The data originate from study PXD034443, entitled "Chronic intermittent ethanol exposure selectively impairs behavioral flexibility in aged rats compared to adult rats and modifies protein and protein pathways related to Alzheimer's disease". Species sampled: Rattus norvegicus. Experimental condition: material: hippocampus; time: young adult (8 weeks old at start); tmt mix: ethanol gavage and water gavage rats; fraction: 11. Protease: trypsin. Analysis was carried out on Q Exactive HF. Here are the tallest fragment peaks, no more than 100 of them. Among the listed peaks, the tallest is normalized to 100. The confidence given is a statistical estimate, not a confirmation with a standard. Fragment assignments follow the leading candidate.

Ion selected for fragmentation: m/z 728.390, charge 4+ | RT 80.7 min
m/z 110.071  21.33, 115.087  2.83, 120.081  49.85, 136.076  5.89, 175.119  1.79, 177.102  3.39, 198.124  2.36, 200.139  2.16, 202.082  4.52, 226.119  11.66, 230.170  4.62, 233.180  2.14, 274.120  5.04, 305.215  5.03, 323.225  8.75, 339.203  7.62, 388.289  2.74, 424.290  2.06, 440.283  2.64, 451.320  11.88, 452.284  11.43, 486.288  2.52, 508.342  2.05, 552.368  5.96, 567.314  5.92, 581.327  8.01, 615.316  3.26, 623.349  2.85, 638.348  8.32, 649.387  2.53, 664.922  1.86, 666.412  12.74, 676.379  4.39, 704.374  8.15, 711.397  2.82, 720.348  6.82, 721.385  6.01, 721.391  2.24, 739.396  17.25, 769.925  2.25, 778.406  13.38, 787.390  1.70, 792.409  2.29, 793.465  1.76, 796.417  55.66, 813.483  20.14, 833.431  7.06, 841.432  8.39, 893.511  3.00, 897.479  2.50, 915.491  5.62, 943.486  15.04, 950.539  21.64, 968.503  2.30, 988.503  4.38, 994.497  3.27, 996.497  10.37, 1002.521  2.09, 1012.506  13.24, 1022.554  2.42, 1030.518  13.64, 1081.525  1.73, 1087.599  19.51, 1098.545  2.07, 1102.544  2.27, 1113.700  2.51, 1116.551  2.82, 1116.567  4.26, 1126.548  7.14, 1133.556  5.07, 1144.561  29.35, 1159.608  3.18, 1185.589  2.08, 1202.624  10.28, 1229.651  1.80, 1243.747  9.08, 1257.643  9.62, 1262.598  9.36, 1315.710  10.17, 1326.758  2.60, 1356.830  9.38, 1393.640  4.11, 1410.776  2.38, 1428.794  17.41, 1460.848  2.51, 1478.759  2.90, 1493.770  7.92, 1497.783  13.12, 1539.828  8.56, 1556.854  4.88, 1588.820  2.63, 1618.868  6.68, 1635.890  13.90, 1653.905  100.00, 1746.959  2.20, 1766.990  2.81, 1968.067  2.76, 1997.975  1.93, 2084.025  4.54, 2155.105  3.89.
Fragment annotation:
  451.320 y1
  552.368 y2
  666.412 y3
  813.483 y4
  950.539 y5
  1087.599 y6
  1202.624 y7
  1315.710 y8
  1428.794 y9
  1556.854 y10
  1653.905 y11
  1766.990 y12
  1968.067 y14
  452.284 b1
  581.327 b2
  638.348 b3
  739.396 b4
  796.417 b5
  943.486 b6
  1030.518 b7
  1144.561 b8
  1257.643 b9
  649.387 y3-NH3
  1185.589 y7-NH3
  1410.776 y9-H2O
  1539.828 y10-NH3
  769.925 y10-H2O++
  1635.890 y11-H2O
  721.385 b4-H2O
  778.406 b5-H2O
  1012.506 b7-H2O
  1126.548 b8-H2O
  424.290 a1
  711.397 a4
  915.491 a6
  1002.521 a7
  1116.567 a8
  1229.651 a9
  198.124 int PQ-CO
  202.082 int SN
  226.119 int PQ
  339.203 int IPQ
  567.314 int PQLID
  704.374 int PQLIDH
  110.071 imm(H)
  120.081 imm(F)
  305.215 intact tag
Matches:
1) [+304.2071]-FEGTGFSNIPQLIDHHFNTK[+304.2071], 0.99
Molecular formula: C121[13C]14H202N30[15N]4O37
Calculated monoisotopic mass: 2909.5321 Da
Share of listed intensity explained: 74%
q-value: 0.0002
From protein: Tyrosine-protein kinase Fer (Fer, P09760)
Organism: Rattus norvegicus
Observed mass: 2909.531 Da
Residues whose order the peaks leave open: none